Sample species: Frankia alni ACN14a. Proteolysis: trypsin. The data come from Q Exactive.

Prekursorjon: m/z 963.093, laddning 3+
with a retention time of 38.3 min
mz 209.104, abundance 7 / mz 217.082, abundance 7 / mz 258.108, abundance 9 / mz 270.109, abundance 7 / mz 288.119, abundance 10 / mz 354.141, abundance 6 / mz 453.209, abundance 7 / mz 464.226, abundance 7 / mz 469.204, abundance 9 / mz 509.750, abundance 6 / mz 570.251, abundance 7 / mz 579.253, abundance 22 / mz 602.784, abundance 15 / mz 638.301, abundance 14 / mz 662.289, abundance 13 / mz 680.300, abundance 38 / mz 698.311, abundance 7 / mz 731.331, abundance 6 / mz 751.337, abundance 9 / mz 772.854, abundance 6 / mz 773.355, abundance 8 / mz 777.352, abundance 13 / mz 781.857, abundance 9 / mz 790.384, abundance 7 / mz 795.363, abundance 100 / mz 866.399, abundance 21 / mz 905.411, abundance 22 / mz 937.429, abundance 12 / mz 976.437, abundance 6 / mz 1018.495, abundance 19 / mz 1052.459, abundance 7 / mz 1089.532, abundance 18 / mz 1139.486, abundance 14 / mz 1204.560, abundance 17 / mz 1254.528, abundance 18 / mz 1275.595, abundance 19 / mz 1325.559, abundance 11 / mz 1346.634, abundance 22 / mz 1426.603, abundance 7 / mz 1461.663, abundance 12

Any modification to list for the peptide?
Nope.

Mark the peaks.
469.204: y4
570.251: y5 +T
698.311: y7 +GA
795.363: y8 +P
866.399: y9 +A
937.429: y10 +A
1052.459: y11 +D
1139.486: y12 +S
1254.528: y13 +D
1325.559: y14 +A
1426.603: y15 +T
209.104: b2 +AH
790.384: b9
905.411: b10 +D
453.209: b10(2+)
1018.495: b11 +I
509.750: b11(2+)
1089.532: b12 +A
1204.560: b13 +D
602.784: b13(2+)
1275.595: b14 +A
638.301: b14(2+)
1346.634: b15 +A
1461.663: b16 +D
731.331: b16(2+)
781.857: b17(2+) +T
680.300: y7-H2O
777.352: y8-H2O
772.854: b17-H2O(2+)
217.082: internal DT
258.108: internal ADA
270.109: internal TAD-H2O
288.119: internal TAD
354.141: internal THD
464.226: internal PGATH
579.253: internal PGATHD
773.355: b17-H2O(2+) 13C

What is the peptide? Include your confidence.
AHGPGPTTADIADAADTADSDAAPGATHDTP
Confidence in the match: very strong, 99%

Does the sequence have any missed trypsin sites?
No site was missed.

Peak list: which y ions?
y4, y5, y7, y8, y9, y10, y11, y12, y13, y14 and y15.